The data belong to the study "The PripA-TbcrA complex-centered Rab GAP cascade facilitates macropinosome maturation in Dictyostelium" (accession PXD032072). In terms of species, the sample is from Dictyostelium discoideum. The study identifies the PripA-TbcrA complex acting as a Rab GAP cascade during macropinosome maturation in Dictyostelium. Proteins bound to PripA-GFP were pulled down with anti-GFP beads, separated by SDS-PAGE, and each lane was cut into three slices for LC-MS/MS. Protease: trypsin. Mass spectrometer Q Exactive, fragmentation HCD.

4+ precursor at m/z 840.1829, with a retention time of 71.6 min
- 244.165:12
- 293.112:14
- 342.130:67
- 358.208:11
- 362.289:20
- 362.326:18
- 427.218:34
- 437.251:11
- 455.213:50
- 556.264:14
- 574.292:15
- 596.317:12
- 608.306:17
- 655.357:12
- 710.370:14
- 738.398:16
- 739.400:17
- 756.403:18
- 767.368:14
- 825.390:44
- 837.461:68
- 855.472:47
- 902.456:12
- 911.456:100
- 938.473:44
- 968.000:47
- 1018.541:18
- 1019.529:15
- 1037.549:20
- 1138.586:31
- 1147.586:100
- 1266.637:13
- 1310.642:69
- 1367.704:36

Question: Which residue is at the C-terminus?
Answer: Lysine, symbol K.

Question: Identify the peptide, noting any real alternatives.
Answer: SVLHFATVYEYILPEDITQTVIDNTHNPK, probability 0.99

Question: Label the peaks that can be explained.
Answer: 1147.59 = b_10, 911.46 = y_16(2+), 1310.64 = b_11, 837.46 = b_8-H2O, 342.13 = int(PED), 455.21 = int(LPED), 855.47 = b_8, 968.00 = y_17(2+), 825.39 = y_7, 938.47 = y_8, 1367.70 = y_12, 1138.59 = y_10, 1037.55 = y_9, 756.40 = b_7, 1018.54 = b_9, 738.40 = b_7-H2O, 1019.53 = y_9-H2O, 574.29 = b_10(2+), 556.26 = int(PEDIT), 710.37 = y_6, 293.11 = int(YE), 1266.64 = y_11, 655.36 = b_6, 596.32 = y_5, 902.46 = y_16-H2O(2+), 244.17 = y_2, 358.21 = y_3, 437.25 = b_4

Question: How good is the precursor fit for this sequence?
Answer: Error +2.9 ppm vs. calculated m/z 840.1805.

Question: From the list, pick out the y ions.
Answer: y2, y3, y5, y6, y7, y8, y9, y10, y11, y12, y16 and y17.

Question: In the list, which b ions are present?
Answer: b4, b6, b7, b8, b9, b10 and b11.